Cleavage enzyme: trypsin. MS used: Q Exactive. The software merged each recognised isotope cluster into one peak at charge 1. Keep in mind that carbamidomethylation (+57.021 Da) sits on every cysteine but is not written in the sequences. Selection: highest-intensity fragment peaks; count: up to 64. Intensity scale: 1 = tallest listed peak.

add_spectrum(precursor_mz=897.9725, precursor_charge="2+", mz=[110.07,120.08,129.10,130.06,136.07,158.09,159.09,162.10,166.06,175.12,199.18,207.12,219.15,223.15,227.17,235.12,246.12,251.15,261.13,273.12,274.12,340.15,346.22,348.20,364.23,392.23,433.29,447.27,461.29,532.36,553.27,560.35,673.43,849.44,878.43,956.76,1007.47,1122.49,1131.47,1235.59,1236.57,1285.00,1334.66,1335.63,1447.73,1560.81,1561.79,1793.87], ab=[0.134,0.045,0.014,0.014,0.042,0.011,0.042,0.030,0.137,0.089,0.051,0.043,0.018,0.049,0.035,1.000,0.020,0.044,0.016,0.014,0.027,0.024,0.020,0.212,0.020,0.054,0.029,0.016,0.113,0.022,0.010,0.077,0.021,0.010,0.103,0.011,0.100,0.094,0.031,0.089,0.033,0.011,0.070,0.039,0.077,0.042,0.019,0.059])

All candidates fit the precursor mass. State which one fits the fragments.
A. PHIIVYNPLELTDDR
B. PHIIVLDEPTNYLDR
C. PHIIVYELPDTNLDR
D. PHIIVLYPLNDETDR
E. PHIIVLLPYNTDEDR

Answer B: PHIIVLDEPTNYLDR. How many b and y ions match? 10 for A, 14 for B, 10 for C, 12 for D and 12 for E.

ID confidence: very high
Labelled peaks: imm H 110.07, imm Y 136.07, y1-NH3 158.09, y1 175.12, II-CO internal 199.18, a2 207.12, HI-CO internal 223.15, II internal 227.17, b2 235.12, HI internal 251.15, y2-NH3 273.12, b3 348.20, HII internal 364.23, a4 433.29, b4 461.29, a5 532.36, b5 560.35, b6 673.43, y14 2+ 849.44, y7 878.43, y8 1007.47, y9 1122.49, y10 1235.59, y11 1334.66, y12 1447.73, y13 1560.81